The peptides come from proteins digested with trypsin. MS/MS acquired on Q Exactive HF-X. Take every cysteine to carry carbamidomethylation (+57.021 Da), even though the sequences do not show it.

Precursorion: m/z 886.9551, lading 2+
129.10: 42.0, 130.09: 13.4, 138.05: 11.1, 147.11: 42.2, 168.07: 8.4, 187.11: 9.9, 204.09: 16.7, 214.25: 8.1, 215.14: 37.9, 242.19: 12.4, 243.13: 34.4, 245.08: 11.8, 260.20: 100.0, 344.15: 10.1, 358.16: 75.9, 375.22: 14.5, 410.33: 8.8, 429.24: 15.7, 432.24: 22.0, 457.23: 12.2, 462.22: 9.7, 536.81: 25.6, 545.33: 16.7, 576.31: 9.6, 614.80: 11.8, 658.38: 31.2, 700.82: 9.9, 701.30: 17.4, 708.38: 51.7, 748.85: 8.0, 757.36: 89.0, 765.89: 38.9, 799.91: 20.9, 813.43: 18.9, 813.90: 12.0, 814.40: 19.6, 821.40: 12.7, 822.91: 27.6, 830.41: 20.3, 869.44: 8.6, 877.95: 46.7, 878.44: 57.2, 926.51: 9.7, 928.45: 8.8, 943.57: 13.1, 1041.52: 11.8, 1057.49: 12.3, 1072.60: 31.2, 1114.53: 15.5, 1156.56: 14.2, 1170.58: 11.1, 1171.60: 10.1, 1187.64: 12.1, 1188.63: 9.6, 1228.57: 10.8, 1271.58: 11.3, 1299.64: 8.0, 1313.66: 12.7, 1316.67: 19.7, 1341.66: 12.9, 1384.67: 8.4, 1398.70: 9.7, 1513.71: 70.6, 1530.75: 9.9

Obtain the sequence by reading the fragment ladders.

Precursor: m/z 886.9551; charge: 2+; neutral mass: 1771.896 Da.

Series: y; read from: C-terminus; start: water plus a proton (19.018):
y1 147.11: +128.09 = K
y2 260.20: +113.09 = L/I
y3 375.22: +115.02 = D
y4 432.24: +57.02 = G
y5 545.33: +113.09 = L/I
y? 943.57: +398.24 = unidentified residues
y? 1072.60: +129.03 = E
y? 1187.64: +115.04 = D
y? 1316.67: +129.03 = E
y? 1530.75: +214.08 = a gap that fits D + V (order open)
MH+ minus the last y ion: 242.15 = a gap that fits K + N (order open)

b ions, from the N-terminus, starting at a proton (1.007):
b2 243.13: +242.12 = a gap that fits E + L/I, or K + N (order open)
b3 358.16: +115.03 = D
b4 457.23: +99.07 = V
b6 701.30: +244.07 = a gap that fits D + E, or M(+15.99) + P (order open)
b? 1114.53: +413.23 = unidentified residues
b? 1228.57: +114.04 = N
b? 1341.66: +113.09 = L/I
b? 1398.70: +57.04 = G
b? 1513.71: +115.01 = D
Delta (MH+ - H2O - last b): 241.18 = a gap that fits K + L/I (order open)

Given the precursor mass, the b ion at 1114.53 and the y ion at 943.57 break bonds that are 284.19 apart: a gap that fits K + R (order open)

Reading, N- to C-terminus: [gap 242.12]DVEDE[gap 284.19]NLGDLK (unresolved stretches are given as masses). Any L could be I.

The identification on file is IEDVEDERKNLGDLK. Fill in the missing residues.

242.12: IE, 242.127 by calculation
284.19: RK, 284.196 by calculation
Calculated mass 1771.895 Da; observed 1771.896 Da.

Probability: 99%
Labelled peaks:
- 147.11: y1
- 260.20: y2
- 375.22: y3
- 432.24: y4
- 545.33: y5
- 943.57: y8
- 1072.60: y9
- 536.81: y9²⁺
- 1187.64: y10
- 1316.67: y11
- 708.38: y12²⁺
- 1530.75: y13
- 765.89: y13²⁺
- 830.41: y14²⁺
- 243.13: b2
- 358.16: b3
- 457.23: b4
- 701.30: b6
- 1114.53: b9
- 1228.57: b10
- 614.80: b10²⁺
- 1341.66: b11
- 1398.70: b12
- 1513.71: b13
- 757.36: b13²⁺
- 813.90: b14²⁺
- 129.10: y1-H2O
- 130.09: y1-NH3
- 242.19: y2-H2O
- 1299.64: y11-NH3
- 821.40: y14-H2O²⁺
- 748.85: b13-NH3²⁺
- 215.14: a2
- 429.24: a4
- 877.95: precursor-H2O²⁺
- 878.44: precursor-NH3²⁺
- 245.08: ED internal
- 344.15: EDV internal
- 814.40: b14²⁺+i